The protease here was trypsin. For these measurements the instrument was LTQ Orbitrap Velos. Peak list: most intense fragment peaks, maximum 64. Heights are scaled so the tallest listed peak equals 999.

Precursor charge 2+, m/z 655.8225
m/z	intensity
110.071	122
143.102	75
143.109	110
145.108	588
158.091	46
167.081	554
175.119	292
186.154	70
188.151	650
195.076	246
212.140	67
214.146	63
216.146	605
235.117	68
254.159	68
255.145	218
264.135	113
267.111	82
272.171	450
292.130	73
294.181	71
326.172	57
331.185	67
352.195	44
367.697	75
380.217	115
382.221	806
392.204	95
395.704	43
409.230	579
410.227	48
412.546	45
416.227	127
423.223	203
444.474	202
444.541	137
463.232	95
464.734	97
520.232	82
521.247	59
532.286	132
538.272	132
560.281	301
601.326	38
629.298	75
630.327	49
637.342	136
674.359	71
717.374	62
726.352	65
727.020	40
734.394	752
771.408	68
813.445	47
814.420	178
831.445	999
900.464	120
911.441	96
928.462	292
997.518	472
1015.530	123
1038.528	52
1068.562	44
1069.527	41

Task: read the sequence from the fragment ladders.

Precursor (2+) at m/z 655.8225: neutral mass 1309.630 Da.

In the y series, reading runs from the C-terminus and begins at water plus a proton (19.018):
y1 175.119: +156.101 = R
y2 272.171: +97.052 = P
y3 409.230: +137.059 = H
y4 538.272: +129.042 = E
y5 637.342: +99.070 = V
y6 734.394: +97.052 = P
y7 831.445: +97.051 = P
Delta (MH+ - last y): 479.19 = a gap, not read here

The steps fix <479.19>PPVEHPR, where a mass stands for residues that they leave open.

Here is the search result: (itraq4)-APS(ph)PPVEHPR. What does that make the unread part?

- (itraq4)-APS(ph): calculated 479.190, observed 479.19
Peptide mass: 1309.630 Da (calculated).

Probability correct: 0.99
Fragment annotation: 110.071 -> Imm-H, 145.108 -> cleaved tag, 158.091 -> y1-NH3, 175.119 -> y1, 188.151 -> a1, 216.146 -> b1, 235.117 -> int HP, 254.159 -> y2-H2O, 255.145 -> y2-NH3, 267.111 -> int EH, 272.171 -> y2, 294.181 -> int PPV, 326.172 -> int PVE, 367.697 -> y6++, 382.221 -> b3-H3PO4, 392.204 -> y3-NH3, 409.230 -> y3, 410.227 -> y3 isotope, 416.227 -> y7++, 423.223 -> int PPVE, 463.232 -> int PVEH, 521.247 -> y4-NH3, 538.272 -> y4, 560.281 -> int PPVEH, 637.342 -> y5, 734.394 -> y6, 814.420 -> y7-NH3, 831.445 -> y7, 900.464 -> y8-H3PO4, 997.518 -> y9-H3PO4